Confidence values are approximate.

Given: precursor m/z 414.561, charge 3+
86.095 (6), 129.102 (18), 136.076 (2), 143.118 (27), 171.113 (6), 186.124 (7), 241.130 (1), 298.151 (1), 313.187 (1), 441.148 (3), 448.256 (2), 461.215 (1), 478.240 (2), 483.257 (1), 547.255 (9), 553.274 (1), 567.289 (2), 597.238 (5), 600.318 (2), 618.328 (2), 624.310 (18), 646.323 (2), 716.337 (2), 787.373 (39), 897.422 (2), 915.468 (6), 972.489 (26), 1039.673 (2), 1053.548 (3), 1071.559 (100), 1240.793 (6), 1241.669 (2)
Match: GIVGKYGTRYGA [99%]
Mods: none
Formula: C56H88N16O16
Protein: Large ribosomal subunit protein eL43 (RPL37A, P61513)
Neutral mass: 1240.661 Da
Stretches of unproven order: G1-I2, T8-A12
Ions assigned:
86.10 → L/I immonium
136.08 → Y immonium
143.12 → a2
171.11 → b2
186.12 → int(GK)
448.26 → int(VGKY)
478.24 → y9-NH3^2
567.29 → y5
624.31 → y6
787.37 → y7
915.47 → y8
972.49 → y9
1053.55 → y10-H2O
1071.56 → y10
1241.67 → precursor

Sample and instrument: Organism: Homo sapiens. Conditions of this sample: run type: fraction series; strain: SK-N-MC expressing HLA-A*02:01; material: cells; health: Ewing sarcoma; treatment: untreated; extract: HLA class I peptides (bb7.2 immunoprecipitation); fraction: 5. Digestion protocol: none (no protease). Spectra from Orbitrap Fusion.